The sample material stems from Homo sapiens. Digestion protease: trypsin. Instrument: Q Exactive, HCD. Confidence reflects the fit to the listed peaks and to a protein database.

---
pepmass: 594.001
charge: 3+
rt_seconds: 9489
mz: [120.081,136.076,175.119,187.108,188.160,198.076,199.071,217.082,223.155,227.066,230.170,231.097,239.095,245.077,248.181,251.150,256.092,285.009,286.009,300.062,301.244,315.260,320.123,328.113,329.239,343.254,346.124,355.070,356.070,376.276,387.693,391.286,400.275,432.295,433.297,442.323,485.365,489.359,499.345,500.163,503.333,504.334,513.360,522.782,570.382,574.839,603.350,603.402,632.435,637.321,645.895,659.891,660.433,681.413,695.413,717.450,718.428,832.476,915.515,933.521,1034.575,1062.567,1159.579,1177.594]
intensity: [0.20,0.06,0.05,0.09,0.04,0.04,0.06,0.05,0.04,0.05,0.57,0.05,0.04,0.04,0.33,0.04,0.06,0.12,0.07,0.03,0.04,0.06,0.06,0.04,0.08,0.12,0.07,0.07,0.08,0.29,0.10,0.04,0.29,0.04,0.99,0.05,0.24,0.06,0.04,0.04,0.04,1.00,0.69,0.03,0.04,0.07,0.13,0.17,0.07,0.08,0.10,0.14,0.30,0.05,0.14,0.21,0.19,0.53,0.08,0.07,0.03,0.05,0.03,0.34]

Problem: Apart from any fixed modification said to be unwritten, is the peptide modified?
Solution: Yes, it has a TMT 6/10/11-plex tag on the N-terminus and a TMT 6/10/11-plex tag on K13.

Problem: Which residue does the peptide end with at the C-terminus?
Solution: Residue: lysine (K).

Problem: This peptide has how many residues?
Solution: It contains 13 residues.

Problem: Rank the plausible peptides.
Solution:
#1 (+229.16)-LGIFGDTEDVAGK(+229.16), confident, 99%

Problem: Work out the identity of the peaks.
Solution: {"120.081": "immonium F", "199.071": "DT-H2O internal", "217.082": "DT internal", "227.066": "ED-H2O internal", "230.170": "intact tag", "231.097": "TE internal", "245.077": "ED internal", "315.260": "a1+", "320.123": "FGD internal", "328.113": "DTE-H2O internal", "343.254": "b1+", "346.124": "DTE internal", "376.276": "y1+", "400.275": "b2+", "433.297": "y2+", "485.365": "a3+", "504.334": "y3+", "513.360": "b3+", "603.402": "y4+", "632.435": "a4+", "660.433": "b4+", "717.450": "b5+", "718.428": "y5+", "832.476": "b6+", "915.515": "b7-H2O+", "933.521": "b7+", "1034.575": "a8+", "1062.567": "b8+", "1159.579": "b9-H2O+", "1177.594": "b9+"}

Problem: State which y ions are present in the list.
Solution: y1, y2, y3, y4 and y5.

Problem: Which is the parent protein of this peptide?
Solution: Sarcoplasmic/endoplasmic reticulum calcium ATPase 3 (ATP2A3, Q93084), residues 639 to 651.

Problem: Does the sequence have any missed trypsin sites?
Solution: Count: 0.

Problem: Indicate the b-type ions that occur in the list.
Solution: b1, b2, b3, b4, b5, b6, b7, b8 and b9.